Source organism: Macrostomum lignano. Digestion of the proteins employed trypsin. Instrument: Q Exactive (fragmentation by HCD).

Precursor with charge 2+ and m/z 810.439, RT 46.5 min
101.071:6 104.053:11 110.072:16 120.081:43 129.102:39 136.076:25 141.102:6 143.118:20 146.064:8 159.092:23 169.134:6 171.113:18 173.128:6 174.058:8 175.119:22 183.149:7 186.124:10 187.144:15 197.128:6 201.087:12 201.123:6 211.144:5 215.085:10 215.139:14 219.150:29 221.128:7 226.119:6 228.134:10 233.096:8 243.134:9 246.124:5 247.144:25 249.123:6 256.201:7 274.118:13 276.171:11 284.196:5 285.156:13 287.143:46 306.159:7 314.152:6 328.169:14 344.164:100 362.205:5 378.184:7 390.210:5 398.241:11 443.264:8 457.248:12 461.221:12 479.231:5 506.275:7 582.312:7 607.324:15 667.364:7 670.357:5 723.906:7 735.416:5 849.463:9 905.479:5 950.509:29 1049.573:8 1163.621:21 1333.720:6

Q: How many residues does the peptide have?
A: Residue count: 14.

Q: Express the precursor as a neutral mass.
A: 1618.863 Da, calculated as (m/z − 1.00728) × 2.

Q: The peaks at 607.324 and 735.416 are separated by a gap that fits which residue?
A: Spacing 128.092 -> lysine (K), residue mass 128.095.

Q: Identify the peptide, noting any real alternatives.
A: (ac)-MLGINVTNKTSLMR (very likely, 90%)

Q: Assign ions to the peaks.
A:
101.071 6 ?
104.053 11 imm M
110.072 16 ?
120.081 43 ?
129.102 39 ?
136.076 25 ?
141.102 6 ?
143.118 20 ?
146.064 8 a1
159.092 23 ?
169.134 6 ?
171.113 18 ?
173.128 6 ?
174.058 8 b1
175.119 22 y1
183.149 7 ?
186.124 10 ?
187.144 15 ?
197.128 6 ?
201.087 12 ?
201.123 6 ?
211.144 5 ?
215.085 10 ?
215.139 14 ?
219.150 29 ?
221.128 7 ?
226.119 6 ?
228.134 10 ?
233.096 8 ?
243.134 9 ?
246.124 5 ?
247.144 25 ?
249.123 6 ?
256.201 7 ?
274.118 13 ?
276.171 11 ?
284.196 5 internal-LGI
285.156 13 internal-GIN
287.143 46 b2
306.159 7 y2
314.152 6 ?
328.169 14 ?
344.164 100 b3
362.205 5 ?
378.184 7 ?
390.210 5 ?
398.241 11 internal-LGIN
443.264 8 internal-VTNK
457.248 12 b4
461.221 12 ?
479.231 5 ?
506.275 7 y4
582.312 7 y10(2+)
607.324 15 y5
667.364 7 y12(2+)
670.357 5 b6
723.906 7 y13(2+)
735.416 5 y6
849.463 9 y7
905.479 5 ?
950.509 29 y8
1049.573 8 y9
1163.621 21 y10
1333.720 6 y12

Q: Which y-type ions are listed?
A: y1, y2, y4, y5, y6, y7, y8, y9, y10, y12 and y13.

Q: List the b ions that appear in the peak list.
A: b1, b2, b3, b4 and b6.

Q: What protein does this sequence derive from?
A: Glutamine synthetase (A0A1I8GI57), residues 1 to 14; number of other genes with the same peptide: 3.